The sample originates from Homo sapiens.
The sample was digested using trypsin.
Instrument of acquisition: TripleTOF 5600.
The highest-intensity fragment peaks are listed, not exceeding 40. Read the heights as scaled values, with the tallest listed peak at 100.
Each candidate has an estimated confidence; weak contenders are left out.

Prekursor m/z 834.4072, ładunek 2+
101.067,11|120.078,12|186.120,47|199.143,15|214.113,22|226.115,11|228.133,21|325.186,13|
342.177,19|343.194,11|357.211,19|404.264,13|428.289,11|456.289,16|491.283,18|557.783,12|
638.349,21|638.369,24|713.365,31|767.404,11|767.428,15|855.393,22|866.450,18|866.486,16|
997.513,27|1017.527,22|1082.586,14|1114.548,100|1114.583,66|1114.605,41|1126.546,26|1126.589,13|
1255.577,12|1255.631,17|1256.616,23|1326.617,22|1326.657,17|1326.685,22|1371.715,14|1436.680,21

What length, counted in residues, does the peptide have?
Peptide length = 15 residues.

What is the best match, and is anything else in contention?
NVQAEEMVEFSSGLK [high, 99%]

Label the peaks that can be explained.
* 342.177 = b3
* 491.283 = y5
* 638.349 = y6
* 767.404 = y7
* 866.450 = y8
* 997.513 = y9
* 1126.546 = y10
* 1255.577 = y11
* 1326.617 = y12
* 1436.680 = y13-H2O

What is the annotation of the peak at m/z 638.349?
The ion y6 gives the peak at m/z 638.349; it corresponds to the last 6 residues (FSSGLK), charge 1+.